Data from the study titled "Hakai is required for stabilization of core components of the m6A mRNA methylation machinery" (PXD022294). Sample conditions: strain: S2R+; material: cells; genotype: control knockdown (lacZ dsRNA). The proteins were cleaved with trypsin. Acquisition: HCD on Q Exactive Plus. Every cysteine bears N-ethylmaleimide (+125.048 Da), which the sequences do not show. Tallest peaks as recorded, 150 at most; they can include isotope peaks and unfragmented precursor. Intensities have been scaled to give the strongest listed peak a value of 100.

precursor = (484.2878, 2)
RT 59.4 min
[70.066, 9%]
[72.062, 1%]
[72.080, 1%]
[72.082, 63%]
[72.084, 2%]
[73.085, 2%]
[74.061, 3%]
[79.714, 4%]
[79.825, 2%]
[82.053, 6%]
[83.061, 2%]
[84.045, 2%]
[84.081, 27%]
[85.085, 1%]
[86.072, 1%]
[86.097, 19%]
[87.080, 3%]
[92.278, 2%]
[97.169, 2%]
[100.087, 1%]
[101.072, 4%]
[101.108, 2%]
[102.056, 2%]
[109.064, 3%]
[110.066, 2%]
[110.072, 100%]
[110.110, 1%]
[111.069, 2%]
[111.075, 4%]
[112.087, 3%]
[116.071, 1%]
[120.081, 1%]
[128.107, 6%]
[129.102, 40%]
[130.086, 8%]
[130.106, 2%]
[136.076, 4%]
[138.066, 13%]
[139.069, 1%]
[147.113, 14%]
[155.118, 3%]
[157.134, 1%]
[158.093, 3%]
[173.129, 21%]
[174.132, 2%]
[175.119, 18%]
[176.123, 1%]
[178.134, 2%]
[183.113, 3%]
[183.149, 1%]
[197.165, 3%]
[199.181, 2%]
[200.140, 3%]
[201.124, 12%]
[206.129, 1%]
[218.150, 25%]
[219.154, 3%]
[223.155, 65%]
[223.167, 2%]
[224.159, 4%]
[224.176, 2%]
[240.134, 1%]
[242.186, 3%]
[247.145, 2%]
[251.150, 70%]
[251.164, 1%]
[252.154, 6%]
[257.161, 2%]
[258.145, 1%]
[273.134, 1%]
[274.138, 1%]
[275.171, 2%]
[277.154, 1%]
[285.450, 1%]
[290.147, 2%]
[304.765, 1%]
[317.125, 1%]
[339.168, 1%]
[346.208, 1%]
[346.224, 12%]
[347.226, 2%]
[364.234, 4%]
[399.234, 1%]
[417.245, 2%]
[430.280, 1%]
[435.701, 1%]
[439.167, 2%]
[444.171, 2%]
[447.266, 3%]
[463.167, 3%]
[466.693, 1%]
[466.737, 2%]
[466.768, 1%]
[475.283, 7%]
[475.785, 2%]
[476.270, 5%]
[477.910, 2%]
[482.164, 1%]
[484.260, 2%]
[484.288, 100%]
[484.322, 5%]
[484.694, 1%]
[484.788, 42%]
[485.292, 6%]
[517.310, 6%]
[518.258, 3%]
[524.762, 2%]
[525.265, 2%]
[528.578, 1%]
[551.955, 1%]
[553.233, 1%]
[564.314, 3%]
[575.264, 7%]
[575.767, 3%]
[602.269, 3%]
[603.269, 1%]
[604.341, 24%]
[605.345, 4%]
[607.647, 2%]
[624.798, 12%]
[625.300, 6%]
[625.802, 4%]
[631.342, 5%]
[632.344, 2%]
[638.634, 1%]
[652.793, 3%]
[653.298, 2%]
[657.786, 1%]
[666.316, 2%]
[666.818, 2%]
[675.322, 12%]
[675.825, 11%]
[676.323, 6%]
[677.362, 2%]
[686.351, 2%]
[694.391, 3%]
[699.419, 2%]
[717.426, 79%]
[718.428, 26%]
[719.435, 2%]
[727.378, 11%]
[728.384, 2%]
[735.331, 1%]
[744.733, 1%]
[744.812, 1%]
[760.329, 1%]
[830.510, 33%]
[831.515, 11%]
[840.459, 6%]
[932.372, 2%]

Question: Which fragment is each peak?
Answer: y1 +R at 175.119 | y4 +GVV at 430.280 | y5 +S at 517.310 | y6 +S at 604.341 | y7 +L at 717.426 | y8 +L at 830.510 | b2 +HL at 251.150 | b3 +L at 364.234 | b7 at 694.391 | y1-17 at 158.093 | y2-17 at 257.161 | y7-18 at 699.419 | b3-18 at 346.224 | a2 at 223.155 | parent-18^2 at 475.283 | parent^2 at 484.288 | internal LS-28 at 173.129 | internal LS-18 at 183.113 | internal LS at 201.124 | V immonium at 72.082 | L/I immonium at 86.097 | H immonium at 110.072 | R-17 immonium at 112.087 | V immonium M+1 at 73.085 | H immonium M+1 at 111.075 | internal LS-28 M+1 at 174.132 | y1 M+1 at 176.123 | a2 M+1 at 224.159 | b2 M+1 at 252.154 | b3-18 M+1 at 347.226 | parent-18^2 M+1 at 475.785 | parent^2 M+1 at 484.788 | parent^2 M+2 at 485.292 | y6 M+1 at 605.345 | y7 M+1 at 718.428 | y7 M+2 at 719.435 | y8 M+1 at 831.515

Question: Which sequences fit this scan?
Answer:
* HLLSSGVVR (99%)
Likely also present: KLYFAAQK (2+), giving y1 at 147.113 | b2 at 242.186 | y2 at 275.171 | y3 at 346.208 | y4 at 417.245 | y5 at 564.314 | y6 at 727.378 | y7 at 840.459